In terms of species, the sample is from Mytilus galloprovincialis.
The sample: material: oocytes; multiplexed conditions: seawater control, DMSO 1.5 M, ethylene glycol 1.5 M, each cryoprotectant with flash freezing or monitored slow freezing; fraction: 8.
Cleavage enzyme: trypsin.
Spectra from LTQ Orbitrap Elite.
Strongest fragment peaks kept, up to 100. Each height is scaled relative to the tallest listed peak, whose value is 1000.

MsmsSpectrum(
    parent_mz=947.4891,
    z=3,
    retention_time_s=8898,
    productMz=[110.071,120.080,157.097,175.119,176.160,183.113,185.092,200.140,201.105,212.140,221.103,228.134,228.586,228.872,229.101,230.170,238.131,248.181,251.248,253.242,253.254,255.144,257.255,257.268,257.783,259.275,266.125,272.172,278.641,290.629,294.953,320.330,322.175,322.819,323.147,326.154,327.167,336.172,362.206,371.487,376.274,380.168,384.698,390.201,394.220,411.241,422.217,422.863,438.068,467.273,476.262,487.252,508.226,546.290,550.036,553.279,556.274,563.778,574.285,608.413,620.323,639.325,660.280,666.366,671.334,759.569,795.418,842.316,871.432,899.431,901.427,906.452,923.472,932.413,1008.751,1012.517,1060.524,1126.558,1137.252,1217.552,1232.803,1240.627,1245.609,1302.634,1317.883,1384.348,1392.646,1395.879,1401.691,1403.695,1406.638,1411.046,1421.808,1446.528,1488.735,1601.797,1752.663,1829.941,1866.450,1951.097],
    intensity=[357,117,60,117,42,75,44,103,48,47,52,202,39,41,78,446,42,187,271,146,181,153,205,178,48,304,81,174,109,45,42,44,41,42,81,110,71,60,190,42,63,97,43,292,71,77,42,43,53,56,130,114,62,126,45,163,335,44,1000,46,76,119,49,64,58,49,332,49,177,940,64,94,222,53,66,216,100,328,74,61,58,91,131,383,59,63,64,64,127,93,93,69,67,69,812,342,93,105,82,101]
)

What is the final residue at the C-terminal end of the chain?
Arginine, i.e. R.

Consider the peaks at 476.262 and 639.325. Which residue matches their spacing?
The spacing of 163.063 matches tyrosine (Y), whose residue mass is 163.063.

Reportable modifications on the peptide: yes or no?
Yes, it bears a TMT 6/10/11-plex tag on the N-terminus and carbamidomethylation on C1.

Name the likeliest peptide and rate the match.
(tmt)-C(cam)PSPPMINLISVGGQHQGVYGFPR
Est. probability: 99%

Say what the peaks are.
110.071 is imm(H) | 120.080 is imm(F) | 157.097 is internal VG | 175.119 is y1 | 185.092 is internal PS | 200.140 is internal IN-28 | 201.105 is internal PM-28 | 228.134 is internal IN | 229.101 is internal PM | 230.170 is cleaved tag | 238.131 is internal QH-28 | 255.144 is y2-17 | 266.125 is internal QH | 272.172 is y2 | 323.147 is internal GQH | 326.154 is internal PPM | 362.206 is a1 | 380.168 is internal GGQH | 390.201 is b1 | 422.217 is internal HQGV | 476.262 is y4 | 487.252 is b2 | 546.290 is a3 | 553.279 is internal PPMIN | 556.274 is b3-18 | 574.285 is b3 | 639.325 is y5 | 666.366 is internal PPMINL | 671.334 is b4 | 795.418 is y7 | 871.432 is a6 | 899.431 is b6 | 906.452 is y8-17 | 923.472 is y8 | 1012.517 is b7 | 1060.524 is y9 | 1126.558 is b8 | 1245.609 is y11 | 1302.634 is y12 | 1401.691 is y13 | 1488.735 is y14

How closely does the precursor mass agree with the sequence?
The m/z should be 947.4894 in theory, so the error is -0.3 ppm.

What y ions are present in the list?
y1, y2, y4, y5, y7, y8, y9, y11, y12, y13 and y14.

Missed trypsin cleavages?
Count: 0.

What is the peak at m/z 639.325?
The ion y5 gives the peak at m/z 639.325; it corresponds to the last 5 residues (YGFPR), charge 1+.